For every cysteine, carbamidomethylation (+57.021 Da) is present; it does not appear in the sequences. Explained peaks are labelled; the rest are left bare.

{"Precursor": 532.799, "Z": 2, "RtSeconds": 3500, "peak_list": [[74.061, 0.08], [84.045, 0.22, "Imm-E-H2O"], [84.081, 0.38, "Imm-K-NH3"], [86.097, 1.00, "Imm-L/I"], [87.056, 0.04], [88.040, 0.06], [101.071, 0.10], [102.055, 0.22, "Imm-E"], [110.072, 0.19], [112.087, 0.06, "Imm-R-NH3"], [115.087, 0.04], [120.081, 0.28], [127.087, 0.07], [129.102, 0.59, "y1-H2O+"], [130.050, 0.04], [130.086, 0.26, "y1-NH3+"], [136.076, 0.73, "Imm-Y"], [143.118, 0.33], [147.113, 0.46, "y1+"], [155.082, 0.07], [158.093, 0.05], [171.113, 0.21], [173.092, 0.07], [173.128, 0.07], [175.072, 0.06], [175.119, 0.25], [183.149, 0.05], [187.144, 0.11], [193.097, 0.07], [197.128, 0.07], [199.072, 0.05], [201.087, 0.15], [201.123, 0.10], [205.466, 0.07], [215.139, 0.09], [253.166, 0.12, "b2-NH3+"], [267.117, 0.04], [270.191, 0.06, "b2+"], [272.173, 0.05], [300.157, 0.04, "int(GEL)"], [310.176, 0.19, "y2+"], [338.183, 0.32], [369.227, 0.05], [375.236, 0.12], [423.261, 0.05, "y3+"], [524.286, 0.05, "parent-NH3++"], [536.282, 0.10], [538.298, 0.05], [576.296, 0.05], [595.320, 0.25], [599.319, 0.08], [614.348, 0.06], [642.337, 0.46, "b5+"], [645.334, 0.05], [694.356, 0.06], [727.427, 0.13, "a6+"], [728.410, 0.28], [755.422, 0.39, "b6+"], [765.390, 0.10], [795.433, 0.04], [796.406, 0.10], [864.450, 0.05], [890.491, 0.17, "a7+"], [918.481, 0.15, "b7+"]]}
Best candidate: RIWGELYK - 0.95
Monoisotopic mass: 1063.5815 Da; Backbone bonds with an ion: 4 of 7; Protein: Nucleolar GTP-binding protein 2 (GNL2, Q13823); Position in protein: 205-212; Order not shown by the fragments: R1-I2, W3-E5

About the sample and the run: The material is from Homo sapiens. Recorded for this sample: material: cells; extract: anti-Flag immunoprecipitation. The peptides come from proteins digested with trypsin. Fragment spectra were generated by HCD and measured on Q Exactive HF.